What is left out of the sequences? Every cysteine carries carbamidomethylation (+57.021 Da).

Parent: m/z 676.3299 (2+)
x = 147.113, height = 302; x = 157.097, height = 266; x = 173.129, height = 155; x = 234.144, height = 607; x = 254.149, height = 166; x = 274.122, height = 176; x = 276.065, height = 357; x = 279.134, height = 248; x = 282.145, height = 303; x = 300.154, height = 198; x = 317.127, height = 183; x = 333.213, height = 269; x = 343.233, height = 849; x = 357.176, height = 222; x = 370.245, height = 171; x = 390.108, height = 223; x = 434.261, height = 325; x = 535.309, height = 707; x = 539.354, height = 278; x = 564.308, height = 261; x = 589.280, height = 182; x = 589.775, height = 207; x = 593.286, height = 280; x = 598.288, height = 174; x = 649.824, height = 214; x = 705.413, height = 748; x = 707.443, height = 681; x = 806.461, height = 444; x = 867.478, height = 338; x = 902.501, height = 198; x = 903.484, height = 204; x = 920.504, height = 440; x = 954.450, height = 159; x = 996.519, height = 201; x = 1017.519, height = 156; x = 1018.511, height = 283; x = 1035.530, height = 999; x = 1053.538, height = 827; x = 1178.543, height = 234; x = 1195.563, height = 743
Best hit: (carb)-ICDNTGITTVSK (prob. 99%)
Calculated monoisotopic mass: 1350.6449 Da; Protein match: Myeloperoxidase (MPO, P05164); Measured neutral mass: 1350.645 Da; Order not shown by the fragments: G6-I7
Ions assigned:
147.113,y_1
234.144,y_2
333.213,y_3
434.261,y_4
535.309,y_5
705.413,y_7
806.461,y_8
920.504,y_9
1035.530,y_10
1195.563,y_11
598.288,y_11 2+
157.097,b_1
317.127,b_2
902.501,y_9-H2O
903.484,y_9-NH3
1017.519,y_10-H2O
1018.511,y_10-NH3
1178.543,y_11-NH3
589.280,y_11-H2O 2+
589.775,y_11-NH3 2+
276.065,int. CD
390.108,int. CDN

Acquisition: Species of origin: Homo sapiens. Conditions of this sample: strain: NB4; material: cells; medium: RPMI-1640; method: label-free nanoLC-MS/MS, Q Exactive, Top10 HCD. Ion dissociation was performed by HCD.